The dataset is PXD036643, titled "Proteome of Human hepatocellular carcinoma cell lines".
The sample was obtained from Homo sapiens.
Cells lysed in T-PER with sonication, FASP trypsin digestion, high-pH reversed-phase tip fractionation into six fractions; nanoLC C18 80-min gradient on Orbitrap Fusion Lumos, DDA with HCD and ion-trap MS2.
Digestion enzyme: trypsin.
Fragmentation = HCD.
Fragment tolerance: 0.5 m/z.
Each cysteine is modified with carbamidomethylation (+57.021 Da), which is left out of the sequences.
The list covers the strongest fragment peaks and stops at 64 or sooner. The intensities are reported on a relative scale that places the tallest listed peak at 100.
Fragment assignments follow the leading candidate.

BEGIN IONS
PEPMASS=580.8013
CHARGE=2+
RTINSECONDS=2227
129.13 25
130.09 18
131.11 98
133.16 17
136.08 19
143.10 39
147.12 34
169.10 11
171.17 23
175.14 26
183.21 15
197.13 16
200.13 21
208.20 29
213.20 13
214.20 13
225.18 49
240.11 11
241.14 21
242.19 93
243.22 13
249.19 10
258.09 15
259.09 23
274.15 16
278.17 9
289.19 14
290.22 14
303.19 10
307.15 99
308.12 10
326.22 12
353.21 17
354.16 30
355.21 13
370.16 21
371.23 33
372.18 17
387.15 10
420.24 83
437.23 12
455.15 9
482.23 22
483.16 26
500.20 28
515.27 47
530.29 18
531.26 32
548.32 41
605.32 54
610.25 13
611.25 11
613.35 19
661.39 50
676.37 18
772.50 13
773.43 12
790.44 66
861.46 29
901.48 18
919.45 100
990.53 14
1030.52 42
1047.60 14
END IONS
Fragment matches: {"y1 +K": 147.12, "y2 +C": 307.15, "y3 +L": 420.24, "y4 +Q": 548.32, "y5 +L": 661.39, "y6 +E": 790.44, "y7 +E": 919.45, "y8 +Q": 1047.60, "b2 +LQ": 242.19, "b3 +E": 371.23, "b4 +E": 500.20, "b5 +L": 613.35, "y1-H2O": 129.13, "y2-H2O": 289.19, "y7-H2O": 901.48, "b2-NH3": 225.18, "b3-H2O": 353.21, "b3-NH3": 354.16, "b4-H2O": 482.23, "b4-NH3": 483.16}
Candidates:
1. LQEELQLCK (very strong, 99%)
Molecular formula: C49H85N13O17S
Bond coverage: 8 of 8
Protein's organism: Homo sapiens
Termini: one end was not made by the enzyme